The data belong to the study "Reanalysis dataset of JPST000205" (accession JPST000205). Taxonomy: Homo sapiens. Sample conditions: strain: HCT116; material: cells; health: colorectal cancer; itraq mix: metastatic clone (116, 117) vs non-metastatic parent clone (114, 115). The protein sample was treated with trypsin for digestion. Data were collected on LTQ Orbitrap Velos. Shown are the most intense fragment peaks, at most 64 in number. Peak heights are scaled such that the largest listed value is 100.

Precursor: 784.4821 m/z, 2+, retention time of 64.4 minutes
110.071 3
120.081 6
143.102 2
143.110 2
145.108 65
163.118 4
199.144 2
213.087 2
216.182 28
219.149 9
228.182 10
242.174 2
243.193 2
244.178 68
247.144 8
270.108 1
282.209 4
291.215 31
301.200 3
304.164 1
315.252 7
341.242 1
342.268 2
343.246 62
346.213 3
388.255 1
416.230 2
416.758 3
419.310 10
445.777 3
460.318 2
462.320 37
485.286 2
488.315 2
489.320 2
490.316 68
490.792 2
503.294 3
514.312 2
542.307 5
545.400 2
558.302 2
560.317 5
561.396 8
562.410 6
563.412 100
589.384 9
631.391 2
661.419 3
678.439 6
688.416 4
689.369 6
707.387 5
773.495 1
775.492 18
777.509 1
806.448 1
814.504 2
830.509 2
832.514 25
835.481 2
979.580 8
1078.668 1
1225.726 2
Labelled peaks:
* 291.215 = y1+
* 563.412 = y2+
* 678.439 = y3+
* 775.492 = y4+
* 832.514 = y5+
* 416.758 = y5++
* 979.580 = y6+
* 1225.726 = y8+
* 244.178 = b1+
* 343.246 = b2+
* 490.316 = b3+
* 589.384 = b4+
* 545.400 = y2-H2O+
* 661.419 = y3-NH3+
* 814.504 = y5-H2O+
* 216.182 = a1+
* 315.252 = a2+
* 462.320 = a3+
* 561.396 = a4+
* 213.087 = PD internal
* 219.149 = VF-CO internal
* 247.144 = VF internal
* 270.108 = GPD internal
* 304.164 = VFG internal
* 346.213 = VFV internal
* 485.286 = PDK[iTRAQ4plex] internal
* 542.307 = GPDK[iTRAQ4plex] internal
* 120.081 = immonium F
* 145.108 = cleaved tag
Match: [iTRAQ4plex]-VVFVFGPDK[iTRAQ4plex]K[iTRAQ4plex] - 99%
Chemical formula: C68[13C]9H122N15[15N]3O16; Calculated monoisotopic mass: 1566.9499 Da; Protein match: Peroxiredoxin-6 (PRDX6, P30041); Organism: Homo sapiens; Order taken from the database: none